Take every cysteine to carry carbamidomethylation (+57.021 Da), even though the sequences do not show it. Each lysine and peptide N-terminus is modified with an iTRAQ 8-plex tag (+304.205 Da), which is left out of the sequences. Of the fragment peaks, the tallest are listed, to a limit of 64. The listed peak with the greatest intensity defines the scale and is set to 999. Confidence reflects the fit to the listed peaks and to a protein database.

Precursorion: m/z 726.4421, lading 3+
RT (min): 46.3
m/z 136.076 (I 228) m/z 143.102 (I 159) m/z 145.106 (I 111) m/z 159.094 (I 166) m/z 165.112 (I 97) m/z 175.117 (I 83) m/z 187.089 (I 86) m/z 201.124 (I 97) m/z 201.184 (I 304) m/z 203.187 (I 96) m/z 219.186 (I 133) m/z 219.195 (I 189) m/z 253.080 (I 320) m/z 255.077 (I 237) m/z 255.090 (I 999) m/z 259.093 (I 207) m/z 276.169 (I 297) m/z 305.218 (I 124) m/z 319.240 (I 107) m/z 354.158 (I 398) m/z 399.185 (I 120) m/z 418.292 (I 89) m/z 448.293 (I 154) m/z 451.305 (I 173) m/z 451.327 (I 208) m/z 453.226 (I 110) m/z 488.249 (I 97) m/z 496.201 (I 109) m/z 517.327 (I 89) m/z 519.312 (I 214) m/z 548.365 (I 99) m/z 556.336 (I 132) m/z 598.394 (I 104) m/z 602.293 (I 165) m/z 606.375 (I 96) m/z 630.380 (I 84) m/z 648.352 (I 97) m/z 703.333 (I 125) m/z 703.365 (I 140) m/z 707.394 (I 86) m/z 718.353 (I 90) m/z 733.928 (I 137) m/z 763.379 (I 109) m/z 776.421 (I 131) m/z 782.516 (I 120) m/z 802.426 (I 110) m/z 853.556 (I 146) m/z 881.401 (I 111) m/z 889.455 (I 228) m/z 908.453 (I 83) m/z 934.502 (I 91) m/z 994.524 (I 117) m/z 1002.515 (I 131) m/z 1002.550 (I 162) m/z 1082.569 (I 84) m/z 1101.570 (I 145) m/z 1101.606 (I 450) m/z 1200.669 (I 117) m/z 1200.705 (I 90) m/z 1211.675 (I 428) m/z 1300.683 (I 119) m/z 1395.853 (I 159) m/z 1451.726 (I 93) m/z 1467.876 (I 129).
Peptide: KVMEDIAAIFK
Certainty: 90%
Also possible: nothing close
Calculated mass: 2176.3058 Da
Explained intensity: 14%
Bonds covered: 6 of 10
Measured neutral mass: 2176.304 Da
What each peak is:
cleaved tag	305.218
y1	451.327
y2	598.394
b8++	733.928
y4	782.516
y5	853.556
b5	1211.675
b7	1395.853

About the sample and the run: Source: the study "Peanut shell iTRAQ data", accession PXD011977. Derived from Arachis hypogaea. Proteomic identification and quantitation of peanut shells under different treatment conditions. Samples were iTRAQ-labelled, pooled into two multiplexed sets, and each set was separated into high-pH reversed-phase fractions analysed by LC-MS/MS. Recorded for this sample: run type: fraction series; material: shell; extract: high-pH reversed-phase peptide fraction; itraq channels: mixed treatment conditions. The proteins had been digested by trypsin. Measured on TripleTOF 5600.